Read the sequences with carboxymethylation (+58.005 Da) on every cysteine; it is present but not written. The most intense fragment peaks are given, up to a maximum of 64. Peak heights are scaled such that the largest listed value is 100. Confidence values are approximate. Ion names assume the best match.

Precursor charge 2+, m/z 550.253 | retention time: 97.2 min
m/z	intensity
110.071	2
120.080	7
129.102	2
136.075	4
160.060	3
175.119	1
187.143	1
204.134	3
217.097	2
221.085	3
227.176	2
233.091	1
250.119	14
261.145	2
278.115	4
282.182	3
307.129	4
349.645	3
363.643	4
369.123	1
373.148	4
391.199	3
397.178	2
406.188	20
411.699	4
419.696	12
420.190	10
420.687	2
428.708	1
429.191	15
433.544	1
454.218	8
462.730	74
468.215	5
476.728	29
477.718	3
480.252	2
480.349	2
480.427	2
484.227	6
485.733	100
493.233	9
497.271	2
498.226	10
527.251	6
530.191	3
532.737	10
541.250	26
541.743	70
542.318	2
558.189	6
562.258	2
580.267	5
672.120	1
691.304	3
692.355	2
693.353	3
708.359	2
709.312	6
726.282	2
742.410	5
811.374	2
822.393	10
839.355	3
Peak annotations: {"261.145": "y2 +LE", "542.318": "y5 +PAI", "709.312": "y6 +E[Cation:Ca]", "822.393": "y7 +L", "278.115": "b2 +NY", "391.199": "b3 +L", "558.189": "b4 +E[Cation:Ca]", "726.282": "b6 +PA", "839.355": "b7 +I", "691.304": "y6-H2O", "250.119": "a2", "530.191": "a4", "811.374": "a7", "541.250": "parent-H2O 2+", "541.743": "parent-NH3 2+", "282.182": "internal-PAI", "136.075": "imm(Y)"}
Match: NYLEPAILE with a calcium ion in place of two protons (+37.947 Da); the site is not settled [moderate]

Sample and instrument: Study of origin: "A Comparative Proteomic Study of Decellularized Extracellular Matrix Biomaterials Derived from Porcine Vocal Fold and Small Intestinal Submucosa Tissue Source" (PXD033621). Sampled organism(s): Sus scrofa. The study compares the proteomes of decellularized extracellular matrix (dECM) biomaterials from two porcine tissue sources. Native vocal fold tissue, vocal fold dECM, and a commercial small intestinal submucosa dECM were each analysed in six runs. The sample: material: vocal fold; treatment: native (not decellularized). Digestion was done with trypsin. Data acquired on Orbitrap Fusion.